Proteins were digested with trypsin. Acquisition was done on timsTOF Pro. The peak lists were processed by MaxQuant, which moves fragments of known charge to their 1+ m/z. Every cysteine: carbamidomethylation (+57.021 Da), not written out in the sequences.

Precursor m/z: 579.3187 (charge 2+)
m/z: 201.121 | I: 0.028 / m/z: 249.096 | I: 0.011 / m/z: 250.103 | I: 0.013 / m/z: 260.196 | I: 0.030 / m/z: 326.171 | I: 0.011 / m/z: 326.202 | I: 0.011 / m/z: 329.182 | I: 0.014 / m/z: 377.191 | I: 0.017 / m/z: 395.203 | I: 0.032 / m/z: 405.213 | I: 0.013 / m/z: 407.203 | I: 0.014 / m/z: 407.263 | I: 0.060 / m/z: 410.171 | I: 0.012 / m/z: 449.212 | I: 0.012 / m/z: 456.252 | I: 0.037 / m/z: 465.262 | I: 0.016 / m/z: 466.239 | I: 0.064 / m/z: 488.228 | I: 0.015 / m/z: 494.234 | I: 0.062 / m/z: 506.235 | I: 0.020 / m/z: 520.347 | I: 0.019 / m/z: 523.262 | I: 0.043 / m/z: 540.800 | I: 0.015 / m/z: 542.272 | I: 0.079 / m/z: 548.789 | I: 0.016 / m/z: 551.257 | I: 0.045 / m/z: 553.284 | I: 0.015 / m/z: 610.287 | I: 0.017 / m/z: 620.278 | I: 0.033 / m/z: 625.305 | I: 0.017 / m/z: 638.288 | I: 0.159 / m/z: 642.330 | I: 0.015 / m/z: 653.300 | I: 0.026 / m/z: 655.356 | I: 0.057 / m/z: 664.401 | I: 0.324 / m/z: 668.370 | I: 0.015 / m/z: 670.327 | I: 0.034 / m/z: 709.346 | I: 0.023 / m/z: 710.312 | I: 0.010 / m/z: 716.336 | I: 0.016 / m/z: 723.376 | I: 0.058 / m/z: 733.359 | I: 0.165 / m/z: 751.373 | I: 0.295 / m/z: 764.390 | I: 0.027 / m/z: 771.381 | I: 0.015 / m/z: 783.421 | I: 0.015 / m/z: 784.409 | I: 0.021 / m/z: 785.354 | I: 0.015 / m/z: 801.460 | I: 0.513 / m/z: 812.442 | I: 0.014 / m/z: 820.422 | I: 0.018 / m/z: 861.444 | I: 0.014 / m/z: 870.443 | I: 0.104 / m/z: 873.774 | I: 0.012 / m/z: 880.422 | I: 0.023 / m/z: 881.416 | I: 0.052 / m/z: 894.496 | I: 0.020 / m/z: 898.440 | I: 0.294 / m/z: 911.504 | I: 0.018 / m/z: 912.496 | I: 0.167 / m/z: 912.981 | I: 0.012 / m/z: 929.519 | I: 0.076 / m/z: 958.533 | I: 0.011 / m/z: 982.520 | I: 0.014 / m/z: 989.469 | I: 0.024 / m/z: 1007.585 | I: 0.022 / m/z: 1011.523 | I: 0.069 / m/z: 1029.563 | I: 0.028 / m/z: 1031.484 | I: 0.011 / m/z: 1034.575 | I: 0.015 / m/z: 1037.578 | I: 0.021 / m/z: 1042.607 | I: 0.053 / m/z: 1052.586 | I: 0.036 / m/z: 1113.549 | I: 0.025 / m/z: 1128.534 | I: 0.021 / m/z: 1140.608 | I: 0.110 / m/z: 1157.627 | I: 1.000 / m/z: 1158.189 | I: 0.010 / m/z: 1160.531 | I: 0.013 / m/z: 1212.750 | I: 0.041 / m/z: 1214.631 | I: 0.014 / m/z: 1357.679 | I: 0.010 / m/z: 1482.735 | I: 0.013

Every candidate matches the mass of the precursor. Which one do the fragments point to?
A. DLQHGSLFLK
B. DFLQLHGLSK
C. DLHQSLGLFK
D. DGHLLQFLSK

A = DLQHGSLFLK.

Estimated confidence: 99%
Labelled peaks: a2 = 201.121, y2 = 260.196, a3 = 329.182, internal HGSL = 395.203, internal GSLF = 405.213, y3 = 407.263, y8++ = 465.262, a4 = 466.239, b4 = 494.234, y4 = 520.347, a5 = 523.262, b5 = 551.257, b6-H2O = 620.278, b6 = 638.288, y6 = 664.401, a7 = 723.376, b7-H2O = 733.359, b7 = 751.373, y7 = 801.460, a8 = 870.443, b8-H2O = 880.422, b8-NH3 = 881.416, b8 = 898.440, y8-H2O = 911.504, y8-NH3 = 912.496, y8 = 929.519, b9 = 1011.523, y9 = 1042.607, precursor = 1157.627